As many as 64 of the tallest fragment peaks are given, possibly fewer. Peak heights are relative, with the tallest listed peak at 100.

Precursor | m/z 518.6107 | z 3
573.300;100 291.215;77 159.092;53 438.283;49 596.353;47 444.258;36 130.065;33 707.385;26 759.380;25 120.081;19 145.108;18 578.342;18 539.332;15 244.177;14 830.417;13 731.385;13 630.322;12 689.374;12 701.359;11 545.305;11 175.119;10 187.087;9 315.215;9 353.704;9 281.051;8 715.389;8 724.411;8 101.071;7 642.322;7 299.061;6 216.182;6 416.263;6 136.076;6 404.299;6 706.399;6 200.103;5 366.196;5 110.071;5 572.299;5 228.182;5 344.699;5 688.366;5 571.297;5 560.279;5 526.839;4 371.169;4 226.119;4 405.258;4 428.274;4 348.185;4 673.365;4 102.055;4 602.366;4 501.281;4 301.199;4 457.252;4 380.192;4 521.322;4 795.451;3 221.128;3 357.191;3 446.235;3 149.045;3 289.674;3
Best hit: (+144.10)-VAEEWAQGTFK(+144.10)
How sure: 99%
Runners-up: none
Chemical formula: C66[13C]6H108N16[15N]2O20; Monoisotopic mass: 1552.8129 Da; Precursor mass error: -1.7 ppm; Backbone bonds with an ion: 10 of 10; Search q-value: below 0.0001; Protein match: Argininosuccinate lyase (Asl, Q91YI0); Species: Mus musculus; Observed mass: 1552.810 Da
Labelled peaks:
| m/z | ion |
|---|---|
| 573.300 | b4 |
| 291.215 | y1 |
| 159.092 | imm(W) |
| 438.283 | y2 |
| 596.353 | y4 |
| 444.258 | b3 |
| 707.385 | y5-NH3 |
| 759.380 | b5 |
| 120.081 | imm(F) |
| 145.108 | intact tag |
| 578.342 | y4-H2O |
| 539.332 | y3 |
| 244.177 | b1 |
| 830.417 | b6 |
| 731.385 | a5 |
| 545.305 | a4 |
| 315.215 | b2 |
| 353.704 | y5-H2O²⁺ |
| 724.411 | y5 |
| 101.071 | imm(Q) |
| 216.182 | a1 |
| 416.263 | a3 |
| 706.399 | y5-H2O |
| 200.103 | internal-AQ |
| 102.055 | imm(E) |
| 521.322 | y3-H2O |
| 795.451 | y6 |
| 289.674 | y4-H2O²⁺ |

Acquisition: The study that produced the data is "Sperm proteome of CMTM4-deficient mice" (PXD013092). Organism: Mus musculus. Experimental condition: material: sperm; itraq mix: Cmtm4 knockout and wild type. Proteolysis: trypsin. Instrument | Q Exactive.